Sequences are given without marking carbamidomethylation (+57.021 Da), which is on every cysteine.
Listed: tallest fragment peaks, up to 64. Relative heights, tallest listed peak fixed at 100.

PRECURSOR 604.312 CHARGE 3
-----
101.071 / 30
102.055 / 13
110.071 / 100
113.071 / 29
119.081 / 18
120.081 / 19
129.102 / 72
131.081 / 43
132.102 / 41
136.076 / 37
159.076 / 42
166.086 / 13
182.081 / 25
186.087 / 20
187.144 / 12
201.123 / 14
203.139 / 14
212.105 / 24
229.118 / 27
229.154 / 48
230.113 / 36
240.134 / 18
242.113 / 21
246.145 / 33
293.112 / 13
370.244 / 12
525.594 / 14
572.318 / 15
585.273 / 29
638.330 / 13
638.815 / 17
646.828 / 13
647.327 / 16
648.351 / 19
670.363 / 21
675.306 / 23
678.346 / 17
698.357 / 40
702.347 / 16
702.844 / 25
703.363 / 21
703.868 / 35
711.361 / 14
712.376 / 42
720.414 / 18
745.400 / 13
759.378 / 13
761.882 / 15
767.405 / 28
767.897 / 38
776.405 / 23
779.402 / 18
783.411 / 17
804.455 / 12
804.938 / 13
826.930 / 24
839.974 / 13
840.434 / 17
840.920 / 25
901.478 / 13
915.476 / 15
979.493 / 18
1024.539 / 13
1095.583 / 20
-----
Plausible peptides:
1. ASTQQSLAEKEAHLANL	0.99
Mods: none
Explained intensity: 53%
Cleavages seen: 9 of 16
From protein: ERC protein 2 (ERC2, O15083)
Location: 824-840
Protein's organism: Homo sapiens
Measured neutral mass: 1809.914 Da
Annotated peaks:
-----
101.071 / 30 imm. Q
102.055 / 13 imm. E
110.071 / 100 imm. H
113.071 / 29 unassigned
119.081 / 18 unassigned
120.081 / 19 unassigned
129.102 / 72 unassigned
131.081 / 43 a2
132.102 / 41 y1
136.076 / 37 unassigned
159.076 / 42 b2
166.086 / 13 unassigned
182.081 / 25 unassigned
186.087 / 20 int AN
187.144 / 12 unassigned
201.123 / 14 int SL
203.139 / 14 unassigned
212.105 / 24 int TQ-H2O
229.118 / 27 y2-NH3
229.154 / 48 unassigned
230.113 / 36 int TQ
240.134 / 18 unassigned
242.113 / 21 b3-H2O
246.145 / 33 y2
293.112 / 13 unassigned
370.244 / 12 unassigned
525.594 / 14 unassigned
572.318 / 15 unassigned
585.273 / 29 b6-H2O
638.330 / 13 unassigned
638.815 / 17 unassigned
646.828 / 13 unassigned
647.327 / 16 unassigned
648.351 / 19 y12 2+
670.363 / 21 unassigned
675.306 / 23 unassigned
678.346 / 17 unassigned
698.357 / 40 b7-H2O
702.347 / 16 unassigned
702.844 / 25 unassigned
703.363 / 21 y13-H2O 2+
703.868 / 35 y13-NH3 2+
711.361 / 14 unassigned
712.376 / 42 y13 2+
720.414 / 18 unassigned
745.400 / 13 unassigned
759.378 / 13 unassigned
761.882 / 15 unassigned
767.405 / 28 y7
767.897 / 38 y14-NH3 2+
776.405 / 23 y14 2+
779.402 / 18 unassigned
783.411 / 17 b15 2+
804.455 / 12 unassigned
804.938 / 13 unassigned
826.930 / 24 y15 2+
839.974 / 13 unassigned
840.434 / 17 b16 2+
840.920 / 25 unassigned
901.478 / 13 unassigned
915.476 / 15 unassigned
979.493 / 18 unassigned
1024.539 / 13 y9
1095.583 / 20 y10
-----

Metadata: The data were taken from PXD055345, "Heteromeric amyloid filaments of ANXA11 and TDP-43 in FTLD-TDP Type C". Taxonomy: Homo sapiens. Experimental condition: material: prefrontal cortex, sarkosyl-insoluble filament extract; clinical group: FTLD-TDP type C; extract: sarkosyl-insoluble, chymotrypsin digest; fraction: 2. The sample was digested using chymotrypsin. Instrument = Q Exactive Plus; fragmentation = HCD.